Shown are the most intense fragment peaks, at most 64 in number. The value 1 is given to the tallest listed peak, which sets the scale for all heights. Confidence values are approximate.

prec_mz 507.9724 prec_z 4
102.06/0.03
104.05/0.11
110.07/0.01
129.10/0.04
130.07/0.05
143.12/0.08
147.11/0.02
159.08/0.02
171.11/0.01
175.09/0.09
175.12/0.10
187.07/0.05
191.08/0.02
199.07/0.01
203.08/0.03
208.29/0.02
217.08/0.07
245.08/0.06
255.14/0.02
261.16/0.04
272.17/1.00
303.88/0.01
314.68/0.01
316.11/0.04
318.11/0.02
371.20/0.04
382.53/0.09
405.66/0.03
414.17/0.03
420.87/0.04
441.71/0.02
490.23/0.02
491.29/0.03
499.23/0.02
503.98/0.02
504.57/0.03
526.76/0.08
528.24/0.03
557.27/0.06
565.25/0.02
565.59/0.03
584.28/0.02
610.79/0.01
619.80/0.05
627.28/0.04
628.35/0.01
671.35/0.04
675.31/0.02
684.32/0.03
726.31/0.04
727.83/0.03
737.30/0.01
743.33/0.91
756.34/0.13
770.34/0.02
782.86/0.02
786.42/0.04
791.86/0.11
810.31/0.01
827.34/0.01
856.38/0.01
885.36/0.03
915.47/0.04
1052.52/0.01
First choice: MADEAGSEADHEGTHSTKR
Match probability: 0.99
Modified residues: none; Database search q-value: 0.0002; Source protein: Fibrinogen alpha chain (FGA, P02671)
Peak assignments:
* 102.06 = E immonium
* 104.05 = M immonium
* 110.07 = H immonium
* 175.09 = a2
* 175.12 = y1
* 203.08 = b2
* 314.68 = y5++
* 316.11 = ADE internal
* 318.11 = b3
* 491.29 = y4
* 504.57 = y14+++
* 526.76 = y9++
* 528.24 = y15+++
* 584.28 = y10++
* 610.79 = y11-H2O++
* 619.80 = y11++
* 628.35 = y5
* 675.31 = y12-H2O++
* 684.32 = y12++
* 727.83 = y13++
* 756.34 = y14++
* 782.86 = y15-H2O++
* 786.42 = y7
* 791.86 = y15++
* 856.38 = y16++
* 915.47 = y8
* 1052.52 = y9

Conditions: Source species: Homo sapiens. The sample: material: right atrium biopsy; clinical group: mitral valve regurgitation; fraction: 2. The proteins had been digested by trypsin. Setup: Q Exactive, HCD.